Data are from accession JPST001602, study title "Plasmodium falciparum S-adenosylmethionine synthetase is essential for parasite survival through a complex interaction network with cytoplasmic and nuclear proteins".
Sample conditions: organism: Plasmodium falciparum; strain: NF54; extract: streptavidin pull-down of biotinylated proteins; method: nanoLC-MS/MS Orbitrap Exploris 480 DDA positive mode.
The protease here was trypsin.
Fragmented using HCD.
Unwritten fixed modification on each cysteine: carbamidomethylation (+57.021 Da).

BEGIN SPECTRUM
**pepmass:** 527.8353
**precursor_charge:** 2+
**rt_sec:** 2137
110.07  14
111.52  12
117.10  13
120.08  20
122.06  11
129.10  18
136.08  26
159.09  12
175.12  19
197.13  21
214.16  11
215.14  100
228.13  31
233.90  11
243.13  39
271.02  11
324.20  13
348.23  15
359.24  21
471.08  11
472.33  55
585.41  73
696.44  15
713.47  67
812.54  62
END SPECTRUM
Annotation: 175.12 [y1] | 359.24 [y3] | 472.33 [y4] | 585.41 [y5] | 713.47 [y6] | 812.54 [y7] | 243.13 [b2] | 696.44 [y6-NH3] | 324.20 [b3-H2O] | 215.14 [a2] | 228.13 [internal VQ]
Top hit: EIVQILALR
Certainty: 99%
Competing matches: none found
PTMs: none; Calculated mass: 1053.6546 Da; Mass error: +1.3 ppm; Explained intensity: 71%; Cleavages seen: 6 of 8; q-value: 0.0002; Residues whose order the peaks leave open: E1-I2, A7-L8